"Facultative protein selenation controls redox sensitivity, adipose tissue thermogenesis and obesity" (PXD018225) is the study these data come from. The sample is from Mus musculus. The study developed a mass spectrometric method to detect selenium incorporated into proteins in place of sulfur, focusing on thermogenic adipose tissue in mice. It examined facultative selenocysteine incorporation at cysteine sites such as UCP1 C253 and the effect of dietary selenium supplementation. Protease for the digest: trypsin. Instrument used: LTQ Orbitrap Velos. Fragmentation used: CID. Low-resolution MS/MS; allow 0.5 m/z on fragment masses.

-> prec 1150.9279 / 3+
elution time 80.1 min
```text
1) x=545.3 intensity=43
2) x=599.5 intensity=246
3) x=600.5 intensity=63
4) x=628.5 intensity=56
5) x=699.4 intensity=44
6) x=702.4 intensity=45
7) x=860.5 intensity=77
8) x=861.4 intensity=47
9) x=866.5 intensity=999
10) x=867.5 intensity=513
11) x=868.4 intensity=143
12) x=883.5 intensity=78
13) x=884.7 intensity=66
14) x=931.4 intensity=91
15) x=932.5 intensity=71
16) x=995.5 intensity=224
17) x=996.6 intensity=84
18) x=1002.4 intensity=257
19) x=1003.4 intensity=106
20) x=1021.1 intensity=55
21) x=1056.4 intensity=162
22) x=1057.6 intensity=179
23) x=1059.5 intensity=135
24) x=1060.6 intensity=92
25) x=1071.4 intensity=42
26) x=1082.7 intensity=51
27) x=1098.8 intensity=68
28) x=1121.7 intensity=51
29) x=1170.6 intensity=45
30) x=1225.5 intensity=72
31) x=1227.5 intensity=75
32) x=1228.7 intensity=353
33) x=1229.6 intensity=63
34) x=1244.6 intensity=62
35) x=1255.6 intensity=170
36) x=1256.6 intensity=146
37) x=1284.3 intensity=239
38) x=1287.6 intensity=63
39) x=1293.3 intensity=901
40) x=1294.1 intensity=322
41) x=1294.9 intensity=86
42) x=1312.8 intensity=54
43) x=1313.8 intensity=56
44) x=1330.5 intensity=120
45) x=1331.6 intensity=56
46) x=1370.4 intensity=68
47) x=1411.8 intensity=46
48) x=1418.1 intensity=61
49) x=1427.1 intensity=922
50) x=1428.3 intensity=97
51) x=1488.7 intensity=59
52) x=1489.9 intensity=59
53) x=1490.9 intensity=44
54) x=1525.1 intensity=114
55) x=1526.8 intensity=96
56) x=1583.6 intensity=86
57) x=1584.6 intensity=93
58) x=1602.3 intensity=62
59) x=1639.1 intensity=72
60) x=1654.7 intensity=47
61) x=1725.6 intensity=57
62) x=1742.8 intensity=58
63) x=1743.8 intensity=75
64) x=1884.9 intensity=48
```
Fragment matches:
- 599.5: y5
- 866.5: y8
- 995.5: y9
- 1098.8: y25^2
- 702.4: b5
- 860.5: b7
- 931.4: b8
- 1002.4: b9
- 1059.5: b10
- 1255.6: b12
- 1312.8: b13
- 1742.8: b19
- 1021.1: b23^2
- 1121.7: b26^2
- 1228.7: b28^2
- 1293.3: b29^2
- 1427.1: b32^2
- 1525.1: b34^2
- 1284.3: b29-18^2
- 600.5: y5 M+1
- 861.4: b7 M+1
- 867.5: y8 M+1
- 996.6: y9 M+1
- 1003.4: b9 M+1
- 1060.6: b10 M+1
- 1256.6: b12 M+1
- 1743.8: b19 M+1
Likeliest peptide: [TMT6plex]-TQGSVSAAAGPVGGGGGAMGGLASGGDVEPGLPVEVR
Conf.: fairly high
Chemical formula: C142[13C]4H241N42[15N]O51S
Share of listed intensity explained: 68%
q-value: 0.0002
From protein: FMR1 autosomal homolog 2 (Fxr2, A0A991EKZ2)
Location: 58-94
Measured neutral mass: 3449.762 Da
Residues whose order the peaks leave open: T1-V5, S6-A7, P11-V12, G14-M19, G20-A23, S24-G26, D27-V28, P30-L32, P33-V34, E35-R37